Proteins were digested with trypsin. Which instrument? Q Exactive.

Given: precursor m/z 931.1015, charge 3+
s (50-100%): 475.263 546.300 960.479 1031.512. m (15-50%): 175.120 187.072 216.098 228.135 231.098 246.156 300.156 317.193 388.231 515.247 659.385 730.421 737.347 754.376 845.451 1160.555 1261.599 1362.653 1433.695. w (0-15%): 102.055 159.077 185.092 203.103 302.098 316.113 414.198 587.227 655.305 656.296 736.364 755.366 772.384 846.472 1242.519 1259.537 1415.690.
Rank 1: DALNTGTVGDGEEVATTEADDAIASAAAR, almost certain, 99%
Formula: C112H183N33O50
Theoretical neutral mass: 2790.2792 Da
Explained intensity: 92%
Bond coverage: 21 of 28
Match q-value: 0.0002
Measured neutral mass: 2790.283 Da
What each peak is: 102.055 -> imm. E, 159.077 -> a2+, 175.120 -> y1+, 185.092 -> internal-TT-H2O, 187.072 -> b2+, 203.103 -> internal-TT, 216.098 -> internal-NT, 228.135 -> internal-LN, 231.098 -> internal-TE, 246.156 -> y2+, 300.156 -> b3+, 302.098 -> internal-DGE, 316.113 -> internal-GEE, 317.193 -> y3+, 388.231 -> y4+, 414.198 -> b4+, 475.263 -> y5+, 515.247 -> b5+, 546.300 -> y6+, 655.305 -> b7-H2O+, 659.385 -> y7+, 730.421 -> y8+, 754.376 -> b8-H2O+, 772.384 -> b8+, 845.451 -> y9+, 960.479 -> y10+, 1031.512 -> y11+, 1160.555 -> y12+, 1242.519 -> b13-NH3+, 1259.537 -> b13+, 1261.599 -> y13+, 1362.653 -> y14+, 1415.690 -> y15-H2O+, 1433.695 -> y15+